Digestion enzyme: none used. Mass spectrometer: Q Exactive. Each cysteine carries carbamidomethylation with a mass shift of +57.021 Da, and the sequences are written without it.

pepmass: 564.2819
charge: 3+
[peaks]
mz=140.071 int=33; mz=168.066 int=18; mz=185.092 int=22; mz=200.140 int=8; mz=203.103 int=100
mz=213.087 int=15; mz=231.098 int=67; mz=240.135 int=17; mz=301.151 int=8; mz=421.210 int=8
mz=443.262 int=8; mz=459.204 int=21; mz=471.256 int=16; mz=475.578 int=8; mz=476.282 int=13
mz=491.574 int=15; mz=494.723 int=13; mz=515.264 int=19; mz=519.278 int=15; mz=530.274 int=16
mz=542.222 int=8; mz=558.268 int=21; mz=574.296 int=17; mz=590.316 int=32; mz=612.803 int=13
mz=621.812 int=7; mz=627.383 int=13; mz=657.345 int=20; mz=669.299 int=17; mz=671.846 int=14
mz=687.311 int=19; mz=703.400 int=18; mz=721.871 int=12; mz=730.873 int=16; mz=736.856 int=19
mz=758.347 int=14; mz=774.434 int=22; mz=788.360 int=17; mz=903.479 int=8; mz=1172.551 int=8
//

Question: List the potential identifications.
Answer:
1) TEEKYHEALAKGDVT (99%)

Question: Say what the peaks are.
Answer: 519.278 -> y5, 590.316 -> y6, 703.400 -> y7, 774.434 -> y8, 903.479 -> y9, 730.873 -> y13²⁺, 231.098 -> b2, 788.360 -> b6, 459.204 -> b7²⁺, 494.723 -> b8²⁺, 1172.551 -> b10, 736.856 -> b13²⁺, 657.345 -> y12-H2O²⁺, 721.871 -> y13-H2O²⁺, 213.087 -> b2-H2O, 203.103 -> a2, 200.140 -> AK internal, 301.151 -> KGD internal, 421.210 -> EKY internal, 558.268 -> EKYH internal

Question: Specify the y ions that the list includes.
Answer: y5, y6, y7, y8, y9 and y13.

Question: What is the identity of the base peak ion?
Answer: That peak, m/z 203.103, is a2: the first 2 residues (TE), charge 1+, minus CO.

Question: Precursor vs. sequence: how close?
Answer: From the calculated m/z, 564.2809, an error of +1.7 ppm follows.

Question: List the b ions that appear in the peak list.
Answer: b2, b6, b7, b8, b10 and b13.